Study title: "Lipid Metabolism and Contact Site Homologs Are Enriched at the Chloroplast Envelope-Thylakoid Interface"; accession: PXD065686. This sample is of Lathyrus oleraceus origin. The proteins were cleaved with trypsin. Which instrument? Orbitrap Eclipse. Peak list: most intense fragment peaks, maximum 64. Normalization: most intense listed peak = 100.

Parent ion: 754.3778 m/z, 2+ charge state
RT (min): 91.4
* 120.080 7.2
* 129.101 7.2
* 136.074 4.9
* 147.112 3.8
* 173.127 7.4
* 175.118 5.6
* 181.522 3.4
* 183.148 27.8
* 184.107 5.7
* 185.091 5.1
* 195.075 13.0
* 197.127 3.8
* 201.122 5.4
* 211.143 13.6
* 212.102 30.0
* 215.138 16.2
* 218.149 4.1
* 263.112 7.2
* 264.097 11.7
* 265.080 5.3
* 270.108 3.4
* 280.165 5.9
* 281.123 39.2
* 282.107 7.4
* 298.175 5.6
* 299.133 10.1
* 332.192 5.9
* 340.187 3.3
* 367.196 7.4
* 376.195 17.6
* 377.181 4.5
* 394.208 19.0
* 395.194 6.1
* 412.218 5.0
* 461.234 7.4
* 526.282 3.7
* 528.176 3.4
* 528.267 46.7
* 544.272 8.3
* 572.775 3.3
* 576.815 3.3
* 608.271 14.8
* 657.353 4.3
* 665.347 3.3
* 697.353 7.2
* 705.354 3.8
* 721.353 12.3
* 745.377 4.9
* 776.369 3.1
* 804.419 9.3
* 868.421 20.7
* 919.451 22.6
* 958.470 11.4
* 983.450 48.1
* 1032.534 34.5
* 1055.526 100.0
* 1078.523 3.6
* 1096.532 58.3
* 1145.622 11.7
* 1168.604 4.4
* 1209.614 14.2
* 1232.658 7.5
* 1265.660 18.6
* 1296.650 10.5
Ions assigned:
147.112  y1
218.149  y2
332.192  y3
461.234  y4
608.271  y5
721.353  y6
868.421  y7
983.450  y8
1096.532  y9
1209.614  y10
1296.650  y11
697.353  y12^2
212.102  b2
299.133  b3
412.218  b4
129.101  y1-H2O
201.122  y2-NH3
544.272  y5-CH4SO
657.353  y6-CH4SO
804.419  y7-CH4SO
919.451  y8-CH4SO
1032.534  y9-CH4SO
1078.523  y9-H2O
1145.622  y10-CH4SO
195.075  b2-NH3
281.123  b3-H2O
282.107  b3-NH3
394.208  b4-H2O
395.194  b4-NH3
184.107  a2
185.091  internal-PS
280.165  internal-PSI-H2O
298.175  internal-PSI
526.282  internal-PSIID
120.080  F immonium
Call: NPSIIDFIM(ox)ENAK (high)
Modified residues: oxidation on M9; Molecular formula: C66H106N16O22S; Calculated monoisotopic mass: 1506.7388 Da; Intensity explained: 57%; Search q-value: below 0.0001; Residues whose order the peaks leave open: none